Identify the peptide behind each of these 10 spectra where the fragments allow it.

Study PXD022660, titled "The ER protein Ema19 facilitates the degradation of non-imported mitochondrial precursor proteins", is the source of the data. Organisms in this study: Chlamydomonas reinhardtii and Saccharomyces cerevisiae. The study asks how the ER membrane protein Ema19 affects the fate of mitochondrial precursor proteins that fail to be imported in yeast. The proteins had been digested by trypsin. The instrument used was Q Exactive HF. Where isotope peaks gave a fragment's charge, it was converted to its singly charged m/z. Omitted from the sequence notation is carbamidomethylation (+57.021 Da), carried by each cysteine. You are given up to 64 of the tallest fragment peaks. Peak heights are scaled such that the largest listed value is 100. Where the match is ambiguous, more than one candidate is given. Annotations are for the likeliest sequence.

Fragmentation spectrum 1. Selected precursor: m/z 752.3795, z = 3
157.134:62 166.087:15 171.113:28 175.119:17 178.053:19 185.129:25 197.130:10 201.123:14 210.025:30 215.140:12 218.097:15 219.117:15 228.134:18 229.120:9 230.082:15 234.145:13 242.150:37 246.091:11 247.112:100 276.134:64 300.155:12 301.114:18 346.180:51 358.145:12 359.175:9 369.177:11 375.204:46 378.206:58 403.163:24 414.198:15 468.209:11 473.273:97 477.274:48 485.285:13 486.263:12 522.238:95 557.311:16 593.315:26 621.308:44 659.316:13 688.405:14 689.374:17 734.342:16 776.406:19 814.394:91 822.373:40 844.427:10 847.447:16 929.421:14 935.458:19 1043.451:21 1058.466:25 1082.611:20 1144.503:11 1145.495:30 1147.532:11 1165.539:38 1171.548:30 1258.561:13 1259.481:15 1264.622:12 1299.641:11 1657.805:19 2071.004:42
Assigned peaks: y2 +SK = 234.145, y5 +PAA = 473.273, y7(2+) +ED = 359.175, y8 +P = 814.394, y9 +D = 929.421, y10 +E = 1058.466, y11 +I = 1171.548, y12 +K = 1299.641, y15 +INM = 1657.805, y19 = 2071.004, b2 +AL = 185.129, b3 +D = 300.155, b4 +N = 414.198, y5-H2O(2+) = 228.134, b5-NH3 = 468.209, a2 = 157.134, int DNA = 301.114
Proposed peptide: ALDNALINMKIEDPEDPAASK 0.99
Molecular formula: C96H159N25O35S
Backbone bonds with an ion: 12 of 20
Organism: Saccharomyces cerevisiae
Order not shown by the fragments: A1-L2, A5-L6, I7-M9, E15-D16, P17-A19, S20-K21

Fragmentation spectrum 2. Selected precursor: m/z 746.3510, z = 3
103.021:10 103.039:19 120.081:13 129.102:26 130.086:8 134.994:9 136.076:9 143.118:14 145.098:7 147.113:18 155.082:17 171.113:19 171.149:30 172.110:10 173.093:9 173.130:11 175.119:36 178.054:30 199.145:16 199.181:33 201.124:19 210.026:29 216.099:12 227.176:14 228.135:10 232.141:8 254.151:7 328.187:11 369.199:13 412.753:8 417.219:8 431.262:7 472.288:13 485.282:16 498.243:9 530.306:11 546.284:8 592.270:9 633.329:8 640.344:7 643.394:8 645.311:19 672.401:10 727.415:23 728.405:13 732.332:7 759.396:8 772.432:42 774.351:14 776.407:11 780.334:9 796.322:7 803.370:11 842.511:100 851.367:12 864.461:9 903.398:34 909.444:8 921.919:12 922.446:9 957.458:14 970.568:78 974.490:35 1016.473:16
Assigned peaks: y1 +R = 175.119, y2 +G = 232.141, y9 = 803.370, b6 = 592.270, a2 = 172.110, immonium F = 120.081
Proposed peptide: QAAFSSPTRGGTGTDGSQGANGGR 0.60

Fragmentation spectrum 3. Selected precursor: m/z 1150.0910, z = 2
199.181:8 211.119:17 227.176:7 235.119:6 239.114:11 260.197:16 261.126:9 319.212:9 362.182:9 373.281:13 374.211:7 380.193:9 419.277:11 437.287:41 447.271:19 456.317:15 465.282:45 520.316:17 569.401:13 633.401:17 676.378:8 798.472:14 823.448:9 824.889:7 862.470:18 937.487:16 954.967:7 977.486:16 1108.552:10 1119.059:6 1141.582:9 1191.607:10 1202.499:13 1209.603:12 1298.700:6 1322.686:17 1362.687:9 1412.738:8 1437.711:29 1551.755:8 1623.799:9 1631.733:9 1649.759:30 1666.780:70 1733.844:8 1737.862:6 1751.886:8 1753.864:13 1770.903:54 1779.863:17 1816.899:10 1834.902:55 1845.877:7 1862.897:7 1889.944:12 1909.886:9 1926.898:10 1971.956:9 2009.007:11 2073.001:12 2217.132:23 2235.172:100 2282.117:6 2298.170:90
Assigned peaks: y2 +IK = 260.197, y3 +L = 373.281, y4 +M[+15.9949] = 520.316, y5 +I = 633.401, y7 +ND = 862.470, y12 = 1362.687, y14 +FN = 1623.799, y15 +N = 1737.862, y16 +P = 1834.902, y17 +H = 1971.956, y18 +T = 2073.001, b2 +II = 227.176, b4 +TH = 465.282, b6 +PN = 676.378, b7 +F = 823.448, b8 +N = 937.487, b10 +GN = 1108.552, b11 +T = 1209.603, b12 +L = 1322.686, b13 +D = 1437.711, b14 +N = 1551.755, b15 +D = 1666.780, b16 +I = 1779.863, b17 +M[+15.9949] = 1926.898, y4-CH4SO = 456.317, y5-CH4SO = 569.401, y7-CH4SO = 798.472, y12-CH4SO = 1298.700, y13-CH4SO = 1412.738, y16-CH4SO = 1770.903, y16-H2O = 1816.899, y18-CH4SO = 2009.007, b4-H2O = 447.271, b15-NH3 = 1649.759, b15-H2O(2+) = 824.889, b17-CH4SO = 1862.897, b17-NH3 = 1909.886, a2 = 199.181, a4 = 437.287, precursor-NH3(2+) = 1141.582, int TH-CO = 211.119, int HP = 235.119, int TH = 239.114, int IM[+15.9949] = 261.126, int IM[+15.9949]L = 374.211
Proposed peptide: IITHPNFNGNTLDNDIM[+15.9949]LIK 0.99
Molecular formula: C101H163N27O32S
Backbone bonds with an ion: 16 of 19
Organism: Sus scrofa
Order not shown by the fragments: G9-N10, I19-K20

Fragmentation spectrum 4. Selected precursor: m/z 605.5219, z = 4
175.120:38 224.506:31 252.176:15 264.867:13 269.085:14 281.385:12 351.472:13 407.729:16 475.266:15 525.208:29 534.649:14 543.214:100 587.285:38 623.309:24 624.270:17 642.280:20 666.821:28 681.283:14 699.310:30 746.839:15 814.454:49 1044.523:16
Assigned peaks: y1 +R = 175.120, y4 +KGD = 475.266, y7 +PNK = 814.454, y7(2+) = 407.729, y9 +TE = 1044.523, y11(2+) +NS = 623.309, y12(2+) +S = 666.821, y13(2+) +C = 746.839, b6 = 543.214, b7 +V = 642.280, b8 +G = 699.310, b6-H2O = 525.208, b7-H2O = 624.270, b8-H2O = 681.283
Proposed peptide: HSSSGSVGNNCSNSTEPNKKGDR 0.90
Molecular formula: C92H151N35O40S
Backbone bonds with an ion: 10 of 22
Organism: Saccharomyces cerevisiae
Order not shown by the fragments: H1-S6, N13-S14, T15-E16, P17-K19, K20-D22

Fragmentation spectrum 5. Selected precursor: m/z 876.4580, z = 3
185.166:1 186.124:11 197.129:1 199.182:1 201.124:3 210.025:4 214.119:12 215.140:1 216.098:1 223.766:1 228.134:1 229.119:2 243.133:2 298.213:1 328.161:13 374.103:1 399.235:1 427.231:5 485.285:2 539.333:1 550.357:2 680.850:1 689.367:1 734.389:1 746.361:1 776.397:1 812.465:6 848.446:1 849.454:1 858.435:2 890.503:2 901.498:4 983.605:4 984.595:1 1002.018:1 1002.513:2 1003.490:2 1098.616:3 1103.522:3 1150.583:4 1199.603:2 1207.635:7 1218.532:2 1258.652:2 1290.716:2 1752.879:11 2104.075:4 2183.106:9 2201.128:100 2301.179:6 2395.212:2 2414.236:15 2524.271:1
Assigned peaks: y8 = 983.605, y9 +D = 1098.616, y17(2+) = 1002.018, y18 +T = 2104.075, y19 +P = 2201.128, y21 +NV = 2414.236, y21(2+) = 1207.635, b2 +NV = 214.119, b3 +N = 328.161, b4 +V = 427.231, y3-NH3 = 399.235, y19-H2O = 2183.106, a2 = 186.124, int VP = 197.129, int VQ = 228.134, y17(2+) 13C = 1002.513
Proposed peptide: NVNVPTSFNGERVDDVQLVQLQR 0.90
Molecular formula: C112H183N35O38
Backbone bonds with an ion: 7 of 22
Organism: Saccharomyces cerevisiae
Order not shown by the fragments: N1-V2, S7-D14, V16-R23

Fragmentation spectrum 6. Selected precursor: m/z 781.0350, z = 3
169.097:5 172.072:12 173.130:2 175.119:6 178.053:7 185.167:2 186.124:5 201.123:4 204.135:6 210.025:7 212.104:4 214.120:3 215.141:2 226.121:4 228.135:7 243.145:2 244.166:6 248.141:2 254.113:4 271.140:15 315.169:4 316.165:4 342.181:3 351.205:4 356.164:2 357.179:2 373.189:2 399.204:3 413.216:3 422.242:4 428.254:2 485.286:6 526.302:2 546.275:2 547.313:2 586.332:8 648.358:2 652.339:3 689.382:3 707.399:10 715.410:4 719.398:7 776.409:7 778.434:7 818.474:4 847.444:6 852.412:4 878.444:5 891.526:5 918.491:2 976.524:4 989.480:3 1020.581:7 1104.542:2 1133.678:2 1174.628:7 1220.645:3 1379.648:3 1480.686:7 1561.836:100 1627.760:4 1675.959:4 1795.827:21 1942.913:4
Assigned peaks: y2 +GK = 204.135, y3 +F = 351.205, y4 +A = 422.242, y6 +TE = 652.339, y8 +AE = 852.412, y9 +H = 989.480, y12 +FEN = 1379.648, y13 +T = 1480.686, y14 +F = 1627.760, y16 +PA = 1795.827, y17 +F = 1942.913, b2 +NG = 172.072, b3 +V = 271.140, b4 +Q = 399.204, b5 +F = 546.275, y2-H2O = 186.124, b3-NH3 = 254.113, a3 = 243.145, int QFP = 373.189
Proposed peptide: NGVQFPAFTFENHAETEAFGK 0.99
Molecular formula: C107H149N27O33
Backbone bonds with an ion: 13 of 20
Organism: Saccharomyces cerevisiae
Order not shown by the fragments: N1-G2, P6-A7, F10-N12, A14-E15, T16-E17, G20-K21

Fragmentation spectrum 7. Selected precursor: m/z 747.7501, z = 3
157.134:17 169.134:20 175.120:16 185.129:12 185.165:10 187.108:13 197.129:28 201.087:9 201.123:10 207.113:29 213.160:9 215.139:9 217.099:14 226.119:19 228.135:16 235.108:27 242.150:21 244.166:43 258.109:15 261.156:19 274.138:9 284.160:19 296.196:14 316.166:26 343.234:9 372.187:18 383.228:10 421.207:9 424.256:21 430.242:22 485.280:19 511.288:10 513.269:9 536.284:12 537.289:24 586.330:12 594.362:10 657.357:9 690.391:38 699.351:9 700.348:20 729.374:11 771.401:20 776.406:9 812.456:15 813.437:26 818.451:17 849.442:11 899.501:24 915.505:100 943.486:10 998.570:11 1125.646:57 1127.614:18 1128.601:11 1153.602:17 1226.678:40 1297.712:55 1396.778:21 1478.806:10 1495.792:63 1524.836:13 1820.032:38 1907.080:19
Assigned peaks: y1 +R = 175.120, y4 +PSA = 430.242, y6 +FL = 690.391, y7 +Q = 818.451, y8 +P = 915.505, y10 +PL = 1125.646, y11 +T = 1226.678, b2 +AL = 185.129, b5 +QEA = 513.269, y3-NH3 = 316.166, y4-NH3(2+) = 207.113, a2 = 157.134
Proposed peptide: ALQEAFINKTPLPQFLPSAR 0.90
Molecular formula: C104H165N27O28
Backbone bonds with an ion: 9 of 19
Organism: Saccharomyces cerevisiae
Order not shown by the fragments: A1-L2, Q3-A5, F6-K9, P11-L12, F15-L16, P17-A19
Probable co-eluting peptide: FSVSPVVQVAVEVKNANDLPK, charge 3, m/z 747.41; its peaks: b2 = 235.108, y2 = 244.166, b4 = 421.207, y6 = 657.357, y7 = 771.401, y8 = 899.501, y9 = 998.570, y10 = 1127.614, y12 = 1297.712, y13 = 1396.778, y14 = 1524.836, y17 = 1820.032

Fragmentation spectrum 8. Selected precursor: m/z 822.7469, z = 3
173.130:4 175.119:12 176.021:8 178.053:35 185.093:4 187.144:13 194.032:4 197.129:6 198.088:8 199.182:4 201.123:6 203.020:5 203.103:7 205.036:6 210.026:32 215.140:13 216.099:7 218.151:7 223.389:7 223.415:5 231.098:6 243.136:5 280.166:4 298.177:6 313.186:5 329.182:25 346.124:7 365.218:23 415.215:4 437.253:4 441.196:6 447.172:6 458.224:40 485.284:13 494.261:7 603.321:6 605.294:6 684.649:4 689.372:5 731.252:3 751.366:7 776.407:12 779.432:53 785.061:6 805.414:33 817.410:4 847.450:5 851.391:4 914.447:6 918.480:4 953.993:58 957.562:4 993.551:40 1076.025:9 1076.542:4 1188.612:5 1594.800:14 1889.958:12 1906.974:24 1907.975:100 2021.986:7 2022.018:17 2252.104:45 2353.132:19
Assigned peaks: y1 +R = 175.119, y3 +VY = 437.253, y8 = 993.551, y10(2+) +PD = 603.321, y13 +NFQ = 1594.800, y16 +PSK = 1906.974, y16(2+) = 953.993, y17 +D = 2022.018, y18(2+) +E = 1076.025, y19 +T = 2252.104, y19(3+) = 751.366, y20 +T = 2353.132, b2 +IT = 215.140, y10-NH3 = 1188.612, y16-NH3 = 1889.958, b2-H2O = 197.129, b3-H2O = 298.177, a2 = 187.144, int PSK = 313.186, int TED = 346.124, int TTED = 447.172
Proposed peptide: ITTEDPSKNFQPDTGRLEVYR 0.99
Molecular formula: C107H168N30O37
Backbone bonds with an ion: 10 of 20
Organism: Saccharomyces cerevisiae
Order not shown by the fragments: P6-K8, N9-Q11, P12-D13, T14-E18, V19-Y20

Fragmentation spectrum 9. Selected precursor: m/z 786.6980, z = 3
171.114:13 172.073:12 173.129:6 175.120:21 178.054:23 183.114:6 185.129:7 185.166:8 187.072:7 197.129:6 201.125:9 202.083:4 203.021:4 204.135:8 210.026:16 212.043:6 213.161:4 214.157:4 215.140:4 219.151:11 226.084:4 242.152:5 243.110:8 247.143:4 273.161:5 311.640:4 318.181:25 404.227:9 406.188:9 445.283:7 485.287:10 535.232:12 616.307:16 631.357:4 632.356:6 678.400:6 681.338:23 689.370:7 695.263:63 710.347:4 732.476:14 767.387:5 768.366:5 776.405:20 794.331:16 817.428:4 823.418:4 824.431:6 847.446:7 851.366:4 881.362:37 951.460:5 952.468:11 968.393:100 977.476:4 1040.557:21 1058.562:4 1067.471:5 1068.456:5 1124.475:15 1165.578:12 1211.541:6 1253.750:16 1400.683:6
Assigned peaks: y1 +R = 175.120, y3 +CA = 406.188, y4 +E = 535.232, y5 +C = 695.263, y6 +V = 794.331, y7 +S = 881.362, y8 +S = 968.393, y9 +V = 1067.471, y10 +G = 1124.475, b2 +AV = 171.114, b3 +F = 318.181, int NG = 172.073, int IS-CO = 173.129, int IS-H2O = 183.114, int TI-H2O = 197.129, int IS = 201.125, int SN = 202.083, int TI = 215.140, int VF-CO = 219.151, int VF = 247.143
Proposed peptide: AVFVNGGTISSNSGVSSVCECAR 0.99
Molecular formula: C95H156N30O36S2
Backbone bonds with an ion: 11 of 22
Organism: Saccharomyces cerevisiae
Order not shown by the fragments: A1-V2, V4-S13, C21-A22

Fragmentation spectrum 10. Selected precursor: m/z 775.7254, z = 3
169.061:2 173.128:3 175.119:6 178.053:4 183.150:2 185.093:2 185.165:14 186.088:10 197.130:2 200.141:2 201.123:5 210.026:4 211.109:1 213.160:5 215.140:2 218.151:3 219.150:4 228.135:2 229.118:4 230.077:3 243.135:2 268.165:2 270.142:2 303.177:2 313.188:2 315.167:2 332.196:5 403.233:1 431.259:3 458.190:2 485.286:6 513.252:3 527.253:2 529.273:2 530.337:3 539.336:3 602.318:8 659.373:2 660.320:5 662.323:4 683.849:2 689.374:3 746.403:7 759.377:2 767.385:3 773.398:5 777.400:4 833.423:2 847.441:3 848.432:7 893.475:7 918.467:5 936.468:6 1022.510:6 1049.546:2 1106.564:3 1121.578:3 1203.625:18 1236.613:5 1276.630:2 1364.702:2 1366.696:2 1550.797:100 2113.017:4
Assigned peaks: y2 +AK = 218.151, y3 +N = 332.196, y4 +V = 431.259, y5 +V = 530.337, y6 +E = 659.373, y7 +S = 746.403, y8 +F = 893.475, y9 +E = 1022.510, y10 +V = 1121.578, y11 +D = 1236.613, y12 +K = 1364.702, y18 = 2113.017, y19(2+) +V = 1106.564, b2 +IV = 213.160, y2-H2O = 200.141, y2-NH3 = 201.123, y3-NH3 = 315.167, a2 = 185.165, int VVN = 313.188, int DNLD = 458.190
Proposed peptide: IVDNLDYQKDVEFSEVVNAK 0.99
Molecular formula: C103H161N25O36
Backbone bonds with an ion: 13 of 19
Organism: Saccharomyces cerevisiae
Order not shown by the fragments: D3-Q8, A19-K20